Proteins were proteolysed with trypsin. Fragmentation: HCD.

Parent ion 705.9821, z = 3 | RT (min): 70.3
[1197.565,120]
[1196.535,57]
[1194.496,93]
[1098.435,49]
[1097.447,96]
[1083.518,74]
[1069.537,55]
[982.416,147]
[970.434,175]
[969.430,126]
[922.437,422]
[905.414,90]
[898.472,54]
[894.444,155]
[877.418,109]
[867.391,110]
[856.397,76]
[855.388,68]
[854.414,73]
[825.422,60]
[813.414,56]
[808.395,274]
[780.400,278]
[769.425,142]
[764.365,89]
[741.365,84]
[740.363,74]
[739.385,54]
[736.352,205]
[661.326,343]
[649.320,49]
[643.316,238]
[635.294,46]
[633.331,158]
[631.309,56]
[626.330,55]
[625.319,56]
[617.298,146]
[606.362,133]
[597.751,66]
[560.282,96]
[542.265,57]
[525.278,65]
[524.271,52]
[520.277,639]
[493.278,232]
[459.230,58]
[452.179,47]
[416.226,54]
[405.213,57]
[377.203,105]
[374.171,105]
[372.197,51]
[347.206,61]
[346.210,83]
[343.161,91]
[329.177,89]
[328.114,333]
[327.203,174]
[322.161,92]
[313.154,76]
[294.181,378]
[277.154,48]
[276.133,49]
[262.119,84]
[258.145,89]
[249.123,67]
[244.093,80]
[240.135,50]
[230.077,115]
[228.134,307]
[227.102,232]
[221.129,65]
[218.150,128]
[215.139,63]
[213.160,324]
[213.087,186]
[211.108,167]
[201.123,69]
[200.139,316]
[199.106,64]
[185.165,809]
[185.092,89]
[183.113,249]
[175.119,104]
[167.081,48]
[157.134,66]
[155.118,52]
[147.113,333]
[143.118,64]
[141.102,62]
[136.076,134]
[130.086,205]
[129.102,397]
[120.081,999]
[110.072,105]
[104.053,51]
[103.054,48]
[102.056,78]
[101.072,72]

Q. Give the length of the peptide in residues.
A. 18 residues in total.

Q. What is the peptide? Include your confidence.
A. RSQSTTFNPDDMSEPEFK (prob. 0.99)

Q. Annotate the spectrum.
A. y1 +K at 147.11, y2 +F at 294.18, y4 +PE at 520.28, y5 +E at 649.32, y6 +S at 736.35, y7 +M at 867.39, y8 +D at 982.42, y9 +D at 1097.45, y10 +P at 1194.50, y10²⁺ at 597.75, b3 +RSQ at 372.20, b4 +S at 459.23, b5 +T at 560.28, b6 +T at 661.33, b7 +F at 808.40, b8 +N at 922.44, y1-H2O at 129.10, y1-NH3 at 130.09, y2-NH3 at 277.15, y3-H2O at 405.21, y5-H2O at 631.31, b5-H2O at 542.27, b6-H2O at 643.32, b6-H2O²⁺ at 322.16, b8-NH3 at 905.41, a6 at 633.33, a7 at 780.40, a8 at 894.44, int(PDD) at 328.11, int(PEF) at 374.17, imm(Q) at 101.07, imm(E) at 102.06, imm(M) at 104.05, imm(F) at 120.08

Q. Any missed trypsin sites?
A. 1: after R1.

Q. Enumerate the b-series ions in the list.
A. b3, b4, b5, b6, b7 and b8.